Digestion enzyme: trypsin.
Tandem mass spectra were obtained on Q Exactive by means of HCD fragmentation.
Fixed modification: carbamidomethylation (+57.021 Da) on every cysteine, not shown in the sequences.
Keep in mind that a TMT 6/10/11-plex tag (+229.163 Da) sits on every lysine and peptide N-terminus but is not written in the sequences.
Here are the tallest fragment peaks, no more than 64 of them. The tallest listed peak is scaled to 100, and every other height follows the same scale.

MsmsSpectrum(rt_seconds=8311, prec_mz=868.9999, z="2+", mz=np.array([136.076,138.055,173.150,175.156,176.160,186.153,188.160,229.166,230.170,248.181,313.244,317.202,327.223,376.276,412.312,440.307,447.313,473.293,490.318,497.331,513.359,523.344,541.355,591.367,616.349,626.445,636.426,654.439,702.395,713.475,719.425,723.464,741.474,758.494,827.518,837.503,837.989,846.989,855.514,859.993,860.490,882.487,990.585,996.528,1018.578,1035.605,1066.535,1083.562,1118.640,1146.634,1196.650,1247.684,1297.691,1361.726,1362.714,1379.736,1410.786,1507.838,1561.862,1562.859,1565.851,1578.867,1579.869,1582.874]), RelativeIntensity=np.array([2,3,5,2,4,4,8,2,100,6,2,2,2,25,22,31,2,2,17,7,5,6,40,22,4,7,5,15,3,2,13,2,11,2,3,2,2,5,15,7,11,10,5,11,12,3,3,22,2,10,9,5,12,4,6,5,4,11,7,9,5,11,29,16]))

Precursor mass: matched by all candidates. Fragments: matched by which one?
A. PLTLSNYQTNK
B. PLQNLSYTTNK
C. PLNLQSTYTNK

Option A, PLTLSNYQTNK. b and y ion matches: 20 for A, 10 for B and 10 for C.

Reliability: very strong
Peak identities: 230.170 (whole tag), 541.355 (b3), 440.307 (b2), 376.276 (y1), 412.312 (a2), 1083.562 (y7), 591.367 (y3), 490.318 (y2), 654.439 (b4), 855.514 (b6), 719.425 (y4), 1297.691 (y9), 1018.578 (b7), 860.490 (precursor-NH3^2), 741.474 (b5), 996.528 (y6), 1146.634 (b8), 882.487 (y5), 1196.650 (y8), 626.445 (a4), 859.993 (precursor-H2O^2), 523.344 (b3-H2O), 990.585 (a7), 513.359 (a3), 1247.684 (b9), 636.426 (b4-H2O), 1410.786 (y10), 1361.726 (b10), 1066.535 (y7-NH3), 827.518 (a6), 702.395 (y4-NH3), 473.293 (y2-NH3), 327.223 (b1), 713.475 (a5), 837.503 (b6-H2O), 1118.640 (a8), 136.076 (imm(Y)), 723.464 (b5-H2O)